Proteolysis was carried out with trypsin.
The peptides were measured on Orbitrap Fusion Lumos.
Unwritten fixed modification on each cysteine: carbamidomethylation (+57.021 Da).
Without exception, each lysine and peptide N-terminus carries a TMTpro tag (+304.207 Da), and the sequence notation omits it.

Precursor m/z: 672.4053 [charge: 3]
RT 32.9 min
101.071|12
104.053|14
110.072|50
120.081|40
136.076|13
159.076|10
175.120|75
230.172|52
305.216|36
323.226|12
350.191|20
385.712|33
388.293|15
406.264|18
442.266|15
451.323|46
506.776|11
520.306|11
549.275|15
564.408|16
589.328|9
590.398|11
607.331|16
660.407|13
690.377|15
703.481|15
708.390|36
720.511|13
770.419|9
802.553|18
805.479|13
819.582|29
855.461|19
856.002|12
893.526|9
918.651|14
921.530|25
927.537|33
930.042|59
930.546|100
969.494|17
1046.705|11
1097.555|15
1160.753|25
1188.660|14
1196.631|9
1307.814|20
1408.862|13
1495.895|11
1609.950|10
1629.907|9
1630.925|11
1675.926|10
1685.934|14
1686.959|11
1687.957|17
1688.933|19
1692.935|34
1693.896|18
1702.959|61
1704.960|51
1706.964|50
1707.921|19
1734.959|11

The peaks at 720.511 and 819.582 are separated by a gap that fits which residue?
Gap: 99.071 | Match: valine (V) | Residue mass: 99.068

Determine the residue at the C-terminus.
R, arginine.

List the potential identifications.
TNSTFNQVVLKR (confidence 0.99)

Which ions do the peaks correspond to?
| m/z | ion |
|---|---|
| 175.120 | y1 |
| 451.323 | y5-NH3 2+ |
| 120.081 | imm F |
| 708.390 | b4 |
| 305.216 | tag ion |
| 819.582 | y4 |
| 1160.753 | y7 |
| 1307.814 | y8 |
| 855.461 | b5 |
| 802.553 | y4-NH3 |
| 406.264 | b1 |
| 969.494 | b6 |
| 607.331 | b3 |
| 1097.555 | b7 |
| 703.481 | y3-NH3 |
| 690.377 | b4-H2O |
| 918.651 | y5 |
| 805.479 | y11 2+ |
| 720.511 | y3 |
| 1408.862 | y9 |
| 101.071 | imm Q |
| 520.306 | b2 |
| 590.398 | y2-NH3 |
| 1495.895 | y10 |
| 1046.705 | y6 |
| 1609.950 | y11 |
| 1196.631 | b8 |
| 589.328 | b3-H2O |

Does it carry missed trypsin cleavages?
The count is 1, after K11.

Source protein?
Large ribosomal subunit protein eL18 (Rpl18, P35980), residues 39 to 50.

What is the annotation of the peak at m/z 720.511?
m/z 720.511 = y3; the last 3 residues (LKR), charge 1+.

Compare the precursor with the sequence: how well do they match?
m/z (calc) = 672.4013; error = +6.0 ppm.